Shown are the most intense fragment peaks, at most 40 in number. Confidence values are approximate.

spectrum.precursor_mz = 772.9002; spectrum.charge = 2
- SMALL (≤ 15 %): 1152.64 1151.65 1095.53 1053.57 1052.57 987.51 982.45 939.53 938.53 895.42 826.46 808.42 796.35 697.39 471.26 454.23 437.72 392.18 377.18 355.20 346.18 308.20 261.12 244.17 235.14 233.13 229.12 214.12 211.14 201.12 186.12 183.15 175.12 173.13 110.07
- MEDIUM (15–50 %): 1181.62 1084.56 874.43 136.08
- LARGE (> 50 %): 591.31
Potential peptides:
* SIYPPIPGEESSLR, very strong
Molecular formula: C69H109N17O23
Mass error: -1.5 ppm
Cleavages seen: 7 of 13
Source protein: Small ribosomal subunit protein uS11m (MRPS11, P82912)
Species: Homo sapiens
Observed mass: 1543.786 Da
Order not shown by the fragments: S1-I2, P7-E9, E10-L13
Explained peaks: 175.12 is y(1), 591.31 is y(5), 874.43 is y(8), 437.72 is y(8)++, 987.51 is y(9), 1084.56 is y(10), 1181.62 is y(11), 201.12 is b(2), 346.18 is b(3)-H2O, 173.13 is a(2), 183.15 is PI-CO internal, 211.14 is PI internal, 233.13 is YP-CO internal, 261.12 is YP internal, 308.20 is PPI internal, 471.26 is IYPP internal, 136.08 is immonium Y
Probable second peptide in the scan: DLYVNIQPVQEPK, 2+, precursor 771.91. Ions: 229.12 is b(2), 244.17 is y(2), 392.18 is b(3), 697.39 is y(6), 938.53 is y(8), 1052.57 is y(9), 1151.65 is y(10)

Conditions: Derived from Homo sapiens. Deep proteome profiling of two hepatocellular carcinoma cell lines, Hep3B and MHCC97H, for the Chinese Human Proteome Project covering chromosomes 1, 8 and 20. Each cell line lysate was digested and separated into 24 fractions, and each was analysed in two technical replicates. The sample: run type: fraction series; strain: Hep3B; material: cells; health: hepatocellular carcinoma; method: Q Exactive, data-dependent LC-MS/MS; fraction: fraction 2. Fragmented by HCD.